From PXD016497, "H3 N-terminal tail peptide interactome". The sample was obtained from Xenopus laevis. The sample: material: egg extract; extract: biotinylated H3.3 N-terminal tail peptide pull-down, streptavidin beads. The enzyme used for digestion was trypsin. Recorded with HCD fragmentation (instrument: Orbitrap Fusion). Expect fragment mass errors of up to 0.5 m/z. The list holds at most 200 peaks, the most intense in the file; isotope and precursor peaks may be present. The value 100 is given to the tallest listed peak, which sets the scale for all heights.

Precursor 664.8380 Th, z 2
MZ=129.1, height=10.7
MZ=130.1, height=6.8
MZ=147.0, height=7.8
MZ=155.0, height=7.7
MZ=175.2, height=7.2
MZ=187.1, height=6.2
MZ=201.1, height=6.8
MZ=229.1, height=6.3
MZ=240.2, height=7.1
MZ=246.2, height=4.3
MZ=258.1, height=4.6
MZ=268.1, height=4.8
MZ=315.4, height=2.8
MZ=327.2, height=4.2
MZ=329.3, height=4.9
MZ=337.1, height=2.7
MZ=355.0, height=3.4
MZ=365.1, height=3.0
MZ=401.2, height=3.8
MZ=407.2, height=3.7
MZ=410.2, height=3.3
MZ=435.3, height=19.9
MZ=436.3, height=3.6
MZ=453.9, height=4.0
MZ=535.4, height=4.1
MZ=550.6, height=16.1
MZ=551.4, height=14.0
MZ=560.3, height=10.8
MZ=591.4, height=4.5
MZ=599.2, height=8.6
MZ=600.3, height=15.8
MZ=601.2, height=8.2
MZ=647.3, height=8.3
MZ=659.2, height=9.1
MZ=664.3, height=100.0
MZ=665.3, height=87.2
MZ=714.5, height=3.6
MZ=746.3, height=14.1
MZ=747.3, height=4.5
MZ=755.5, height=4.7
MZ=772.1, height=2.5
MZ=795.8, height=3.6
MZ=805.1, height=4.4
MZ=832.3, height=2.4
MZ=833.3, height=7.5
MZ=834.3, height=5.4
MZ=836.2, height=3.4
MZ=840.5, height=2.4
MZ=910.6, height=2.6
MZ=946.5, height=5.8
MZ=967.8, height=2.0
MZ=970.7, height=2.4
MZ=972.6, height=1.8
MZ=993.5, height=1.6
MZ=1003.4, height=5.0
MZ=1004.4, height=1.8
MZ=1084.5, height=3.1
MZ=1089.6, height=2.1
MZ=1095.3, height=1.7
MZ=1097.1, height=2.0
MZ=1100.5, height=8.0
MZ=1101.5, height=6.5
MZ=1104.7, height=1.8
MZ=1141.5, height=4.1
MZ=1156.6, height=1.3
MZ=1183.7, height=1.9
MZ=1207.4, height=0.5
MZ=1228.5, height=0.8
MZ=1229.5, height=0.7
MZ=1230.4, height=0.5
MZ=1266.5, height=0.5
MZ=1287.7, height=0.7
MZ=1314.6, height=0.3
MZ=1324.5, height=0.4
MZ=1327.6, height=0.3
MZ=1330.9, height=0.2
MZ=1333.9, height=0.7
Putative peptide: VEPGLSPDNSSVK
Est. probability: 99%
Mods: none
Chemical formula: C56H93N15O22
Monoisotopic mass: 1327.6620 Da
Precursor mass error: -0.4 ppm
Explained intensity: 20%
Cleavages seen: 7 of 12
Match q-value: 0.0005
From protein: Filamin-A isoform X1 (LOC108704467, A0A8J1LHR3)
Organism: Xenopus laevis
Observed mass: 1327.661 Da
Order not fixed by the main ion series: V1-E2, P7-S11
Fragment matches:
- y1-H2O, 129.1
- y1, 147.0
- a2, 201.1
- b2, 229.1
- y2, 246.2
- b4-H2O, 365.1
- y11++, 550.6
- y7, 746.3
- y7 iso1, 747.3
- y8, 833.3
- y9, 946.5
- y10, 1003.4
- y10 iso1, 1004.4
- y11, 1100.5
- y11 iso1, 1101.5